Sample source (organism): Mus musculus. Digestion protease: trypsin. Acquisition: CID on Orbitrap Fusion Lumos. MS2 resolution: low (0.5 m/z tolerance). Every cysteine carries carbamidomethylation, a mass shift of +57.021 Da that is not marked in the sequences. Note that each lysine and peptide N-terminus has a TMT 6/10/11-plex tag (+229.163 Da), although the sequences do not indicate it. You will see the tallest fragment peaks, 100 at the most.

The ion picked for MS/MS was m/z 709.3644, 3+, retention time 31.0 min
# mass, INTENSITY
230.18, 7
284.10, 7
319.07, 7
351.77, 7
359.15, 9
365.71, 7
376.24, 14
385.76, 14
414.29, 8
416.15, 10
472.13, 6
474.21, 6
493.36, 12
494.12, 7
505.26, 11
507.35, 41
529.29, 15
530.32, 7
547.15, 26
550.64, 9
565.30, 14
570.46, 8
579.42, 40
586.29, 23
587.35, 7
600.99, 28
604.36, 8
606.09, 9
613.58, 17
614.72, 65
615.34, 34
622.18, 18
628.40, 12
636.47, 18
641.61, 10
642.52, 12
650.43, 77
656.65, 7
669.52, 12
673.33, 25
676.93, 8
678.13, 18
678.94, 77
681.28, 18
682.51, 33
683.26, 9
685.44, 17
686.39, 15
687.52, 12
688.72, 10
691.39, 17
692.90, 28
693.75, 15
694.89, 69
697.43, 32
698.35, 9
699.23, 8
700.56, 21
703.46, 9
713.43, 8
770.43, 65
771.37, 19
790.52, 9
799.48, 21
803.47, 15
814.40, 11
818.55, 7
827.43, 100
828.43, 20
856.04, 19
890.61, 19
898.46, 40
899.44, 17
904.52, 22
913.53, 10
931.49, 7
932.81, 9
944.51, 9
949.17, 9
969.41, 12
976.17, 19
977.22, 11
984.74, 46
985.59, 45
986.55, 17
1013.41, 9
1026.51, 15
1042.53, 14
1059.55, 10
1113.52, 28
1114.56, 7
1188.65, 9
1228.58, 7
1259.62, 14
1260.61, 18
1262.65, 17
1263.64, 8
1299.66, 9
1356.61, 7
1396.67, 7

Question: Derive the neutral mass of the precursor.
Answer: From (m/z − 1.00728) × 3 we get 2125.071 Da.

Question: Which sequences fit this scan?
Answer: GERGTPGESGAAGPSGPIGSR
Probability: 99%

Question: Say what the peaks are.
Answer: 319.07 = y(3) | 365.71 = b(5)²⁺ | 385.76 = y(8)²⁺ | 416.15 = b(2) | 507.35 = b(8)²⁺ | 529.29 = y(5) | 530.32 = y(5) isotope | 570.46 = b(10)-H2O²⁺ | 579.42 = b(10)²⁺ | 586.29 = y(6) | 587.35 = y(6) isotope | 614.72 = b(11)²⁺ | 650.43 = y(15)²⁺ or b(12)²⁺ | 673.33 = y(7) | 678.94 = b(13)²⁺ | 703.46 = precursor-H2O³⁺ | 770.43 = y(8) | 771.37 = y(8) isotope | 790.52 = b(16)-H2O²⁺ | 799.48 = b(16)²⁺ or a(6) | 827.43 = y(9) or b(6) | 856.04 = y(19)²⁺ | 898.46 = y(10) | 899.44 = y(10) isotope | 904.52 = b(18)²⁺ | 969.41 = y(11) | 1013.41 = b(8) | 1026.51 = y(12) | 1113.52 = y(13) | 1114.56 = y(13) isotope | 1228.58 = b(11) | 1299.66 = b(12) or y(15) | 1356.61 = b(13) | 1396.67 = y(16)

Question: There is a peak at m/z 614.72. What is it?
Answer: The peak at m/z 614.72 is assigned to b(11)²⁺, which represents the first 11 residues (GERGTPGESGA), charge 2+.